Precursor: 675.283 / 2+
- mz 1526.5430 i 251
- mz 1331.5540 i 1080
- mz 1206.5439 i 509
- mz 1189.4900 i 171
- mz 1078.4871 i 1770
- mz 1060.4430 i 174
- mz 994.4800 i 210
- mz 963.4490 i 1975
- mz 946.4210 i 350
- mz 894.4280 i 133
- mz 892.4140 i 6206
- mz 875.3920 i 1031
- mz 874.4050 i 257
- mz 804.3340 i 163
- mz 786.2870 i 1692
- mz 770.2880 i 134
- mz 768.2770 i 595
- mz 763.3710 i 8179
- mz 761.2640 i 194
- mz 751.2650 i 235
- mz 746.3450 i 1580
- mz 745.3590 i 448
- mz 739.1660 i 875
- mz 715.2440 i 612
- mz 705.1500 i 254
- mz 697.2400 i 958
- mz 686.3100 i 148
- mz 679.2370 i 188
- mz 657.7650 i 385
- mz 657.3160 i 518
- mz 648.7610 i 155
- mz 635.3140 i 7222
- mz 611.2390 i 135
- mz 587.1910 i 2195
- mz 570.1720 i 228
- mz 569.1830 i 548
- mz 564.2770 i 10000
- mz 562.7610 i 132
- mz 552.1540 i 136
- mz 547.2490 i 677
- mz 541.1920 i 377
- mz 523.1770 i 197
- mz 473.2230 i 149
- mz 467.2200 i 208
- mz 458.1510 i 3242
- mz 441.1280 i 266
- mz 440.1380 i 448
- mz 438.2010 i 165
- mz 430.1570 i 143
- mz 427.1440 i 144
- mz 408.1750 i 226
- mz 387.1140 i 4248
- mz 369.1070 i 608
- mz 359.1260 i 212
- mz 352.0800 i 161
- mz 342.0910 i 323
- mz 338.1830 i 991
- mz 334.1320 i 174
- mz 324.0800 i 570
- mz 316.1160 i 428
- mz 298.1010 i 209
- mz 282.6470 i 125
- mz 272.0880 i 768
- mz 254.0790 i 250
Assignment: [Formyl]-DQDAEQAPEYR, 85%
Modified residues: formylation on the N-terminus | Calculated monoisotopic mass: 1348.5531 Da | Matched intensity: 88% | Backbone bonds with an ion: 9 of 10 | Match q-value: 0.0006 | Organism: Mus musculus | Residues whose order the peaks leave open: Y10-R11
Identified fragments:
- mz 1526.5430 i 251 annotation unassigned
- mz 1331.5540 i 1080 annotation unassigned
- mz 1206.5439 i 509 annotation y10
- mz 1189.4900 i 171 annotation unassigned
- mz 1078.4871 i 1770 annotation y9
- mz 1060.4430 i 174 annotation unassigned
- mz 994.4800 i 210 annotation unassigned
- mz 963.4490 i 1975 annotation y8
- mz 946.4210 i 350 annotation y8-NH3
- mz 894.4280 i 133 annotation unassigned
- mz 892.4140 i 6206 annotation y7
- mz 875.3920 i 1031 annotation y7-NH3
- mz 874.4050 i 257 annotation y7-H2O
- mz 804.3340 i 163 annotation unassigned
- mz 786.2870 i 1692 annotation b7
- mz 770.2880 i 134 annotation unassigned
- mz 768.2770 i 595 annotation b7-H2O
- mz 763.3710 i 8179 annotation y6
- mz 761.2640 i 194 annotation unassigned
- mz 751.2650 i 235 annotation unassigned
- mz 746.3450 i 1580 annotation y6-NH3
- mz 745.3590 i 448 annotation y6-H2O
- mz 739.1660 i 875 annotation unassigned
- mz 715.2440 i 612 annotation b6
- mz 705.1500 i 254 annotation unassigned
- mz 697.2400 i 958 annotation b6-H2O
- mz 686.3100 i 148 annotation unassigned
- mz 679.2370 i 188 annotation unassigned
- mz 657.7650 i 385 annotation unassigned
- mz 657.3160 i 518 annotation unassigned
- mz 648.7610 i 155 annotation unassigned
- mz 635.3140 i 7222 annotation y5
- mz 611.2390 i 135 annotation unassigned
- mz 587.1910 i 2195 annotation b5
- mz 570.1720 i 228 annotation b5-NH3
- mz 569.1830 i 548 annotation b5-H2O
- mz 564.2770 i 10000 annotation y4
- mz 562.7610 i 132 annotation unassigned
- mz 552.1540 i 136 annotation unassigned
- mz 547.2490 i 677 annotation y4-NH3
- mz 541.1920 i 377 annotation unassigned
- mz 523.1770 i 197 annotation unassigned
- mz 473.2230 i 149 annotation y8-H2O++
- mz 467.2200 i 208 annotation y3
- mz 458.1510 i 3242 annotation b4
- mz 441.1280 i 266 annotation b4-NH3
- mz 440.1380 i 448 annotation b4-H2O
- mz 438.2010 i 165 annotation y7-NH3++
- mz 430.1570 i 143 annotation a4
- mz 427.1440 i 144 annotation unassigned
- mz 408.1750 i 226 annotation unassigned
- mz 387.1140 i 4248 annotation b3
- mz 369.1070 i 608 annotation b3-H2O
- mz 359.1260 i 212 annotation a3
- mz 352.0800 i 161 annotation unassigned
- mz 342.0910 i 323 annotation unassigned
- mz 338.1830 i 991 annotation y2
- mz 334.1320 i 174 annotation unassigned
- mz 324.0800 i 570 annotation unassigned
- mz 316.1160 i 428 annotation int DAE
- mz 298.1010 i 209 annotation int DAE-H2O
- mz 282.6470 i 125 annotation unassigned
- mz 272.0880 i 768 annotation b2
- mz 254.0790 i 250 annotation b2-H2O

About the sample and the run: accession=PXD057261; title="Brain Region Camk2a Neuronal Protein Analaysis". Derived from Mus musculus. Brain tissue sonicated in urea/SDS lysis buffer, lipid and nucleic acid removal, pre-clearing, enrichment of azide-labelled proteins on DBCO agarose beads, digestion, desalting; nanoElute C18 25 cm, 32 min gradient, timsTOF Pro DDA-PASEF. Experimental condition: extract: BONCAT-labelled protein enrichment (DBCO beads). Proteins were digested with trypsin. Spectra from timsTOF Pro.